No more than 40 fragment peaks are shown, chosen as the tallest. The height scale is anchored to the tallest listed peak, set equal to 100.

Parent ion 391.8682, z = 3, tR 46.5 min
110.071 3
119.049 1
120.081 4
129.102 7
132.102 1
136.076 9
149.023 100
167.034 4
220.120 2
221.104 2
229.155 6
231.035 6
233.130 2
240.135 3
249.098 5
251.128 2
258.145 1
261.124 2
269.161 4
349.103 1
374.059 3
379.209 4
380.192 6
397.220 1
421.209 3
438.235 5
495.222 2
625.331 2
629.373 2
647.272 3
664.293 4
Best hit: KEYQDLQHL
Reliability: near certain
Modifications: none; Chemical formula: C52H80N14O17; Monoisotopic mass: 1172.5826 Da; Precursor mass error: +0.2 ppm; Matched intensity: 23%; Backbone bonds with an ion: 7 of 8; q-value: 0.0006; Protein: Asialoglycoprotein receptor 1 (ASGR1, P07306); Location: 3-11; Protein's organism: Homo sapiens
Fragment assignments: imm. H (110.071), y1 (132.102), imm. Y (136.076), b2-18 (240.135), b2 (258.145), y2 (269.161), y3-18 (379.209), y3-17 (380.192), y3 (397.220), b3 (421.209), y5 (625.331), b5-17 (647.272), b5 (664.293)

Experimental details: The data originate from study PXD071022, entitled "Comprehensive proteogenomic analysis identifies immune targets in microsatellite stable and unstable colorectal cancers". Sample origin: Homo sapiens. The sample: material: primary tumor tissue (large intestine); clinical group: colorectal adenocarcinoma; extract: HLA class I peptides (W6/32 immunoprecipitation). Note that the peptides were measured with no protease digestion. The mass spectrometer was Orbitrap Ascend.